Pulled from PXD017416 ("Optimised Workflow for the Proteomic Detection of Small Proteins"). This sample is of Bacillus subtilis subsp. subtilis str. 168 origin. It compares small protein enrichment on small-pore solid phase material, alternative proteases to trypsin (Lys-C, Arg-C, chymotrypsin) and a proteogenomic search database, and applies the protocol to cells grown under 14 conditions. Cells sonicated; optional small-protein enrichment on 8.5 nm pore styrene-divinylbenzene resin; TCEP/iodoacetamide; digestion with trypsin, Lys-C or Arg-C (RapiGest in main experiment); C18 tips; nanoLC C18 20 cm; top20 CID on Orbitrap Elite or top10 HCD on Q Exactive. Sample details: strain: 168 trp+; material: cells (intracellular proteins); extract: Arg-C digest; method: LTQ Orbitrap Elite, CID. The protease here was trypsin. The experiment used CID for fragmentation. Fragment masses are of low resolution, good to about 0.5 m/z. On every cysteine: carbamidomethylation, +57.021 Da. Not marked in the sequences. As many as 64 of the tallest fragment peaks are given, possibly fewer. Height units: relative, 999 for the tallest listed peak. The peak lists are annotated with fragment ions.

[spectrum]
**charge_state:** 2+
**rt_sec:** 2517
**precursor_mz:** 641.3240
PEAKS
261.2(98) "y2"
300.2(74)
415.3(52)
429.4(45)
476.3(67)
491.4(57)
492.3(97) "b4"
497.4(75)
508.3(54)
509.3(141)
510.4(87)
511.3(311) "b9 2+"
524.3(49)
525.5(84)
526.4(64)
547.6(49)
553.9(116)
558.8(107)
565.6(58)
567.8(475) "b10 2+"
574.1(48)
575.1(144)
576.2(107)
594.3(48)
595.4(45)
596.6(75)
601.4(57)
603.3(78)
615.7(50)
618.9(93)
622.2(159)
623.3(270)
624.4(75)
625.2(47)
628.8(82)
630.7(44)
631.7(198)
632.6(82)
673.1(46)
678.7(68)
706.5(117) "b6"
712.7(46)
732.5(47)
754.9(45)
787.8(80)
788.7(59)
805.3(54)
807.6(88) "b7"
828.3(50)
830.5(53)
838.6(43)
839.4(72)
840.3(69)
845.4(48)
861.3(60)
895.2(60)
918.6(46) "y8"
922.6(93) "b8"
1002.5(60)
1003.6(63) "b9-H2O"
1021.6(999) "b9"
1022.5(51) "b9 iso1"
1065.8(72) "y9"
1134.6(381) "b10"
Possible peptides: {"SEFKTITDVIE": "90%"}
Molecular formula: C57H92N12O21 | Precursor mass error: -12.9 ppm | Bonds covered: 8 of 10 | Protein match: Methylthioribose kinase (mtnK, O31663) | Species: Bacillus subtilis | Cleavage: one end was not made by the enzyme | Stretches of unproven order: S1-E2, T5-I6